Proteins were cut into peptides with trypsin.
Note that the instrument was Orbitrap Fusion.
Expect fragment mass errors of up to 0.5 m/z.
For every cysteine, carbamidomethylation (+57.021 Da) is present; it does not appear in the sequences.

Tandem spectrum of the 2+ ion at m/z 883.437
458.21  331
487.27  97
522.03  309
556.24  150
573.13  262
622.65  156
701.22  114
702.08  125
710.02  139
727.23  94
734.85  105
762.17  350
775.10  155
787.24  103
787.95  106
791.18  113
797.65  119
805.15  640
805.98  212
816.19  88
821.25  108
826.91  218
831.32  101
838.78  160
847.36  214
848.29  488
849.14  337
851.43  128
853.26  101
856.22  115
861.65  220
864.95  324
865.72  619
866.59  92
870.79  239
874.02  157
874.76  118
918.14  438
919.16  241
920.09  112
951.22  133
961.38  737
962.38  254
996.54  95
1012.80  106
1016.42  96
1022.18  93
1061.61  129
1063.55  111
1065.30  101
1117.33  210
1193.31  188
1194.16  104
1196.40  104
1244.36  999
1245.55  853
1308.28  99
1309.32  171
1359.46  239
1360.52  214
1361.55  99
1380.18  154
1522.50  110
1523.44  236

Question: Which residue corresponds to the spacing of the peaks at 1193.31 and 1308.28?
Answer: It works out to 114.97, which fits aspartate (D) (residue mass 115.03).

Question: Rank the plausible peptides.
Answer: DQYDPSVIFQDPITK
Match probability: 99%

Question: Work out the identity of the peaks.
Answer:
458.21,y4
522.03,b4
573.13,y5
622.65,y11++
701.22,y6
762.17,y13++
787.24,b7-H2O
805.15,b7
805.98,b7 iso1
848.29,y7
849.14,y7 iso1
918.14,b8
919.16,b8 iso1
961.38,y8
962.38,y8 iso1
1065.30,b9
1193.31,b10
1194.16,b10 iso1
1244.36,y11
1245.55,y11 iso1
1308.28,b11
1359.46,y12
1360.52,y12 iso1
1522.50,y13

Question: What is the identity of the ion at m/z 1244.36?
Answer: m/z 1244.36 is assigned as y11, that is, the last 11 residues (PSVIFQDPITK), charge 1+.

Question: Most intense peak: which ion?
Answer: The peak at m/z 1244.36 is the ion y11, which here means the last 11 residues (PSVIFQDPITK), charge 1+.